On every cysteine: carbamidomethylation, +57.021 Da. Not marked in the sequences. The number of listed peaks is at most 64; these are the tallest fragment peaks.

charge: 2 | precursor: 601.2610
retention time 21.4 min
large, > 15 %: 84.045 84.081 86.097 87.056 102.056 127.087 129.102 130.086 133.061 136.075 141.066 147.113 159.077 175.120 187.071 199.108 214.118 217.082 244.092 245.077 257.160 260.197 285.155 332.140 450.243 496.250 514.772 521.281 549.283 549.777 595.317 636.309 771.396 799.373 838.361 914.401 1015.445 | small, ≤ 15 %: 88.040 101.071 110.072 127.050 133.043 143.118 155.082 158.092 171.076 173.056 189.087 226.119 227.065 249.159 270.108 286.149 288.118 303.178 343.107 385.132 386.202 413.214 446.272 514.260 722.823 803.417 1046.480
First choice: GETDYDAFQR
Estimated confidence: 99%
Modified residues: none; Share of listed intensity explained: 50%; Taxon: Homo sapiens; Order not shown by the fragments: G1-E2
Marked peaks:
84.05: immonium E-H2O
88.04: immonium D
101.07: immonium Q
102.06: immonium E
136.08: immonium Y
158.09: y1-NH3
159.08: a2
175.12: y1
187.07: b2
189.09: TD-CO internal
217.08: TD internal
270.11: b3-H2O
286.15: y2-NH3
288.12: b3
303.18: y2
385.13: b4-H2O
450.24: y3
521.28: y4
636.31: y5
799.37: y6
914.40: y7
1015.45: y8

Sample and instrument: Sample species: Homo sapiens. Recorded for this sample: run type: fraction series; strain: Hep3B; material: cells; health: hepatocellular carcinoma; method: Q Exactive, data-dependent LC-MS/MS; fraction: fraction 16. Fragmentation type: HCD.